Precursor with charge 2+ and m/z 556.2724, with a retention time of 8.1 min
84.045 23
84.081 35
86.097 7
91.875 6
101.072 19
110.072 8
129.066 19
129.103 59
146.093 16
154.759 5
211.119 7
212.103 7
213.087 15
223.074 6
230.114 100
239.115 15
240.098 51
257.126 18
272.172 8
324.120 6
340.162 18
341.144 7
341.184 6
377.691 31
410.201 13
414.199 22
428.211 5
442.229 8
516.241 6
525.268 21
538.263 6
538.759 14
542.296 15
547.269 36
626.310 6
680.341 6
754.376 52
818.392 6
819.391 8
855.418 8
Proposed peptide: QQTPDKPSPN (0.99)
Theoretical neutral mass: 1110.5306 Da
Error: -0.3 ppm
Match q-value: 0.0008
From protein: Cadherin-13 (CDH13, P55290)
Species: Homo sapiens
Precursor neutral mass: 1110.530 Da
Order taken from the database: P4-D5, P7-S8, P9-N10
Annotated peaks:
84.045 23 imm(Q-17)
84.081 35 imm(K-17)
86.097 7 ?
91.875 6 ?
101.072 19 a1
110.072 8 ?
129.066 19 ?
129.103 59 ?
146.093 16 ?
154.759 5 ?
211.119 7 ?
212.103 7 y2-18
213.087 15 y2-17
223.074 6 ?
230.114 100 y2
239.115 15 b2-18
240.098 51 b2-17
257.126 18 b2
272.172 8 ?
324.120 6 ?
340.162 18 b3-18
341.144 7 b3-17
341.184 6 PDK internal
377.691 31 y7^2+
410.201 13 ?
414.199 22 y4
428.211 5 y8^2+
442.229 8 TPDK internal
516.241 6 ?
525.268 21 y5-17
538.263 6 ?
538.759 14 ?
542.296 15 y5
547.269 36 p-18^2+
626.310 6 ?
680.341 6 b6-18
754.376 52 y7
818.392 6 ?
819.391 8 ?
855.418 8 y8

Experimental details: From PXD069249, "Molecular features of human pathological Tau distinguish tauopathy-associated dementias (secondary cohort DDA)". The material is from Homo sapiens. Experimental condition: material: brain tissue, Brodmann area 39; extract: sarkosyl-insoluble fraction; clinical group: progressive supranuclear palsy. The protein sample was treated with trypsin for digestion. Peptides were fragmented with HCD and the spectra were recorded on Q Exactive HF.